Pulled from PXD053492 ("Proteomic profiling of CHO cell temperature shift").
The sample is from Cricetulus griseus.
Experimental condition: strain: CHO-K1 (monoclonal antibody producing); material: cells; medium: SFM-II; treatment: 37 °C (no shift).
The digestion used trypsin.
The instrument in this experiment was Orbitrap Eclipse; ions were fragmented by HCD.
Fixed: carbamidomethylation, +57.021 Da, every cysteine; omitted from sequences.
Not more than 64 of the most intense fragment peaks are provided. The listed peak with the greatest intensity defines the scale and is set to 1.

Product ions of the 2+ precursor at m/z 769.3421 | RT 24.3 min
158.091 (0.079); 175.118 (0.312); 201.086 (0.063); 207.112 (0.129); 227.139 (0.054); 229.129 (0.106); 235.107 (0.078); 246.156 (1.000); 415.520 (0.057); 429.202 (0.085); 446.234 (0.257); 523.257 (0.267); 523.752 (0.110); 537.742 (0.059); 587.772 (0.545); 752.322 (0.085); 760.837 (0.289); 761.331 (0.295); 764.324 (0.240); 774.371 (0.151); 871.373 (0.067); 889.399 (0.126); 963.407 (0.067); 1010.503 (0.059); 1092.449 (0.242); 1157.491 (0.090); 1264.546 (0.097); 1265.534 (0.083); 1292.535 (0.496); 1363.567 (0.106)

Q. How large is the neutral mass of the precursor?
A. It is 1536.670 Da, since (m/z − 1.00728) × 2 gives that value.

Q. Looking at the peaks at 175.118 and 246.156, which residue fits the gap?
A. gap=71.038; residue=alanine (A); residue mass=71.037

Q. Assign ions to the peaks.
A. [(175.118, "y1 +R"), (246.156, "y2 +A"), (446.234, "y4 +AE"), (774.371, "y7 +QAE"), (889.399, "y8 +D"), (523.257, "y9++ +R"), (587.772, "y10++ +E"), (235.107, "b2 +YA"), (764.324, "b6"), (963.407, "b8 +QA"), (1092.449, "b9 +E"), (1292.535, "b11 +AE"), (1363.567, "b12 +A"), (158.091, "y1-NH3"), (229.129, "y2-NH3"), (429.202, "y4-NH3"), (207.112, "a2"), (1264.546, "a11"), (760.837, "parent-NH3++"), (201.086, "int. AE")]

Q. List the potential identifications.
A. YAEERDQAEAEAR 99%